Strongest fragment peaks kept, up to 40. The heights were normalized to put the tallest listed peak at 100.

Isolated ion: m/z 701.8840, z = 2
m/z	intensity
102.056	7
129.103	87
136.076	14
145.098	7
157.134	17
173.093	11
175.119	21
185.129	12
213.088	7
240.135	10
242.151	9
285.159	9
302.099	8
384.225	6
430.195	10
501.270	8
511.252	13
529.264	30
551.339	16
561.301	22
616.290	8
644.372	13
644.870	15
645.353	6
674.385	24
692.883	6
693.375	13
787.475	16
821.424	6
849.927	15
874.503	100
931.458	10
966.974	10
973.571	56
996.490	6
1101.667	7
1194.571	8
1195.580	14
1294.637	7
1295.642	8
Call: DGEKVSLLSALDR, 99%
Modified residues: none; Formula: C59H103N17O22; Monoisotopic mass: 1401.7464 Da; Precursor mass error: +5.1 ppm; Share of listed intensity explained: 63%; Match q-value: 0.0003; Measured neutral mass: 1401.753 Da; Residues whose order the peaks leave open: G2-E3, S9-D12
Assigned peaks:
| m/z | ion |
|---|---|
| 102.06 | imm(E) |
| 157.13 | AL-CO internal |
| 175.12 | y1 |
| 185.13 | AL internal |
| 302.10 | b3 |
| 430.20 | b4 |
| 501.27 | a5 |
| 511.25 | b5-H2O |
| 529.26 | b5 |
| 551.34 | y10^2 |
| 561.30 | y5 |
| 616.29 | b6 |
| 644.37 | y12^2 |
| 644.87 | y12^2 13C |
| 674.39 | y6 |
| 692.88 | precursor-H2O^2 |
| 693.38 | precursor-NH3^2 |
| 787.48 | y7 |
| 874.50 | y8 |
| 973.57 | y9 |
| 1101.67 | y10 |

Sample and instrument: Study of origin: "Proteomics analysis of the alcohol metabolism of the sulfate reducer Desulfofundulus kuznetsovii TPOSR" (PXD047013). This sample is of Desulfofundulus sp. TPOSR origin. Conditions of this sample: strain: TPOSR (DSM 110707); genome: GCF_011393055.1; material: cells; treatment: lactate (20 mM) as electron donor; time: mid-exponential phase. Protease: trypsin. Run on Orbitrap Exploris 480, fragmented with HCD.